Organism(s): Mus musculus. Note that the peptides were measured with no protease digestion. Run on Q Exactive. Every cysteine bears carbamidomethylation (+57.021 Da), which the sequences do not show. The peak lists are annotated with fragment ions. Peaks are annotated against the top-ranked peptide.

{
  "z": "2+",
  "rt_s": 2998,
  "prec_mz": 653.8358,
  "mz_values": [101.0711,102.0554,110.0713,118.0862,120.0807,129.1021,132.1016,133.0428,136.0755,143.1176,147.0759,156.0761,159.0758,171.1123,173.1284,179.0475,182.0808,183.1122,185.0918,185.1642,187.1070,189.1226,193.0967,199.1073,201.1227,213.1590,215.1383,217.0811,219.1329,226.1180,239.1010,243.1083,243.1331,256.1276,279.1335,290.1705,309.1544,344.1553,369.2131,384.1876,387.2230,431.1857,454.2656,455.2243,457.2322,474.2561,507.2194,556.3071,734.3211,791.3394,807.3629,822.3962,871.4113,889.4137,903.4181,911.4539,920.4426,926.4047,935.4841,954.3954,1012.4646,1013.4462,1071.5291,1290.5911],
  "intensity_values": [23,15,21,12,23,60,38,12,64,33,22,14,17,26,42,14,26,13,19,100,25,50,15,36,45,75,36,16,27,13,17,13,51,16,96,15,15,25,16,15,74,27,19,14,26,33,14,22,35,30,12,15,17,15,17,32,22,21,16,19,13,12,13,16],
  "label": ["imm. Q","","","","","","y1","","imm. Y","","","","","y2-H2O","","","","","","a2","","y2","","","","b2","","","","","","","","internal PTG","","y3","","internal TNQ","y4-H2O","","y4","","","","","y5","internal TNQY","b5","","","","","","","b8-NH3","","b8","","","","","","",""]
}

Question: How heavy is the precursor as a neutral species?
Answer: 1305.657 Da, from (m/z − 1.00728) × 2.

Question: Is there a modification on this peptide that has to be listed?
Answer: No.

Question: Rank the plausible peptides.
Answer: VITNQYNSPTGL (confidence 99%)

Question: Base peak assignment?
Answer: m/z 185.1642, ion a2, the first 2 residues (VI), charge 1+, minus CO.

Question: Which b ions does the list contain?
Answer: b2, b5 and b8.